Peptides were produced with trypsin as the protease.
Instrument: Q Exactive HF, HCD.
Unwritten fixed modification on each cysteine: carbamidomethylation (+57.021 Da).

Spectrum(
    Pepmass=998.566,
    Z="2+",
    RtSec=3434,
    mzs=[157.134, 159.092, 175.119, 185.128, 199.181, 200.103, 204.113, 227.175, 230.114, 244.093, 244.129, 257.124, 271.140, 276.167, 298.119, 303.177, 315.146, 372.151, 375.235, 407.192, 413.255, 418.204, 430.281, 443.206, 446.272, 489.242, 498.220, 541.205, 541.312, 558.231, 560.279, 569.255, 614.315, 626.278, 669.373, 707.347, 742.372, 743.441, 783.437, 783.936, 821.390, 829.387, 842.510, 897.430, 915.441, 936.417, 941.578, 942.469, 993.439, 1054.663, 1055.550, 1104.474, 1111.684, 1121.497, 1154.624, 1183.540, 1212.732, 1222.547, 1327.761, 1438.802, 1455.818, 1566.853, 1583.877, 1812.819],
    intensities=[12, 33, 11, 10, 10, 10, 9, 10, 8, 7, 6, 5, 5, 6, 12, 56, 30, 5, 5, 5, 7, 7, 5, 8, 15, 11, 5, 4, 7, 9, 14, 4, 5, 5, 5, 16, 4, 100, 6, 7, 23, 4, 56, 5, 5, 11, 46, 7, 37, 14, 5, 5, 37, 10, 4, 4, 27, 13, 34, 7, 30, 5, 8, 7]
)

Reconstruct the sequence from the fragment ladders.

The precursor appears at m/z 998.566 with charge 2+; its neutral mass is 1995.117 Da.

The y ladder begins at 19.018 (water plus a proton) and is read from the C-terminus:
y1 175.119: +156.101 = R
y2 276.167: +101.048 = T
y3 375.235: +99.068 = V
y4 446.272: +71.037 = A
y ion 743.441: +297.169 = a stretch of undetermined residues
y ion 842.510: +99.069 = V
y ion 941.578: +99.068 = V
y ion 1054.663: +113.085 = L/I
y ion 1111.684: +57.021 = G
y ion 1212.732: +101.048 = T
y ion 1327.761: +115.029 = D
y ion 1455.818: +128.057 = Q
y ion 1583.877: +128.059 = Q
Interval from the last y ion to the full peptide (MH+): 412.25 = a stretch of undetermined residues

From a start of one proton (1.007), the b ions read from the N-terminal end:
b2 227.175: +226.168 = tentatively L/I + L/I
b3 413.255: +186.080 = W
b4 541.312: +128.057 = Q
b5 669.373: +128.061 = Q
b ion 942.469: +273.096 = possibly C(+57.02) + L/I, or S + W
b ion 1055.550: +113.081 = L/I
b ion 1154.624: +99.074 = V

These steps get as far as <gap 226.168>WQQDTGLVV<gap 297.169>AVTR, leaving the gaps open. Leu and Ile weigh the same, so both are written L.

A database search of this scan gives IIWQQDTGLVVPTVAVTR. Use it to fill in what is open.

II weighs 226.168, for the gap of 226.168.
PTV weighs 297.169, for the gap of 297.169.
The whole peptide comes to 1995.115 Da, against 1995.117 measured.

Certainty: 99%
Peak assignments: W immonium at 159.092, y1 at 175.119, a2 at 199.181, b2 at 227.175, QD internal at 244.093, QQ internal at 257.124, y2 at 276.167, WQ internal at 315.146, QQD internal at 372.151, y3 at 375.235, b3 at 413.255, WQQ internal at 443.206, y4 at 446.272, b4 at 541.312, WQQD internal at 558.231, b5 at 669.373, y7 at 743.441, y15-H2O++ at 783.437, y15-H2O++ isotope at 783.936, y8 at 842.510, y9 at 941.578, b8 at 942.469, y10 at 1054.663, b9 at 1055.550, y11 at 1111.684, b10 at 1154.624, y12 at 1212.732, y13 at 1327.761, y14-NH3 at 1438.802, y14 at 1455.818, y15-NH3 at 1566.853, y15 at 1583.877